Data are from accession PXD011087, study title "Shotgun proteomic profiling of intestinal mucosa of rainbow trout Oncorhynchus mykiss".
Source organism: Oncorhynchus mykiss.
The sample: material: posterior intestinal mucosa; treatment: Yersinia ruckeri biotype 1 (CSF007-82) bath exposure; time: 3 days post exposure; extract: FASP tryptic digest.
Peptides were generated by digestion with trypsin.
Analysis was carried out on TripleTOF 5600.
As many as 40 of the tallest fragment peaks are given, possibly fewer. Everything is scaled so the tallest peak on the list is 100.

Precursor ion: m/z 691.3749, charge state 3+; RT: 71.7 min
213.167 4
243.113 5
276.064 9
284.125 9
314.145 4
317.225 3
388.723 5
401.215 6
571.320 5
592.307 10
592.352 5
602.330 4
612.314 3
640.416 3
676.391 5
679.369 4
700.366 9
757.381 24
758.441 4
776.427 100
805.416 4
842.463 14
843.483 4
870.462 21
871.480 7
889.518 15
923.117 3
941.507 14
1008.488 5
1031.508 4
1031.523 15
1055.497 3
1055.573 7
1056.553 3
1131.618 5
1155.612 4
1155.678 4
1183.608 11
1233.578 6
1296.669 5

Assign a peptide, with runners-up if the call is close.
1. SRDVLEGIANQIPSFQGLK | 99%

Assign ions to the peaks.
592.35: y_5; 679.37: y_6; 776.43: y_7; 388.72: y_7++; 889.52: y_8; 1131.62: y_10; 571.32: b_5; 700.37: b_6; 757.38: b_7; 870.46: b_8; 941.51: b_9; 1183.61: b_11; 592.31: b_11++; 1296.67: b_12; 805.42: b_15-H2O++; 1155.61: a_11; 314.15: int(ANQ)